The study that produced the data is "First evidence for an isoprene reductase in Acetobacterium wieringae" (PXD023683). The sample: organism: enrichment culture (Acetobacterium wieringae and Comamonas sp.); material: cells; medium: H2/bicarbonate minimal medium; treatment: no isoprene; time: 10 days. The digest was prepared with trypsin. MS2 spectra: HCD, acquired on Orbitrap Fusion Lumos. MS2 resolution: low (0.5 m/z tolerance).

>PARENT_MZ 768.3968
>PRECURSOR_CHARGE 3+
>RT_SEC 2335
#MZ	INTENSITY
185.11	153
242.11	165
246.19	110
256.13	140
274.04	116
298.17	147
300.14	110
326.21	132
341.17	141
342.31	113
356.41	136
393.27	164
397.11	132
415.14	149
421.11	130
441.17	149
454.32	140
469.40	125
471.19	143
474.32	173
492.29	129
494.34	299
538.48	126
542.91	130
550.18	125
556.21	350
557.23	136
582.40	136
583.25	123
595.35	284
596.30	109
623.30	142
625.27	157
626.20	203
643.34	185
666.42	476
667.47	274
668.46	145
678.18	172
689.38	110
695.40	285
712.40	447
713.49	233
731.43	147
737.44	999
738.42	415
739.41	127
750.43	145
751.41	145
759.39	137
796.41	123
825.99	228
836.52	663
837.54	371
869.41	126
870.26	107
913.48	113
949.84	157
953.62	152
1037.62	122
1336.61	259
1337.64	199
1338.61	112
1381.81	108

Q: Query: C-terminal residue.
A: Lysine, i.e. K.

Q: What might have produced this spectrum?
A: IQLNNEPIDDDSLVAATTFVK
Assignment confidence: 99%

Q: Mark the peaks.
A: [(246.19, "y2"), (393.27, "y3"), (494.34, "y4"), (595.35, "y5"), (298.17, "y5(2+)"), (666.42, "y6"), (737.44, "y7"), (836.52, "y8"), (1381.81, "y13"), (796.41, "y15(2+)"), (242.11, "b2"), (469.40, "b4"), (712.40, "b6"), (1037.62, "b9"), (678.18, "b12(2+)"), (695.40, "b6-NH3"), (1336.61, "b12-H2O"), (596.30, "y5 iso1"), (667.47, "y6 iso1"), (713.49, "b6 iso1"), (738.42, "y7 iso1"), (837.54, "y8 iso1"), (1337.64, "b12-H2O iso1")]

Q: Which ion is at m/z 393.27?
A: The ion at m/z 393.27 is y3, corresponding to the last 3 residues (FVK), charge 1+.

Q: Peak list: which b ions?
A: b2, b4, b6, b9 and b12.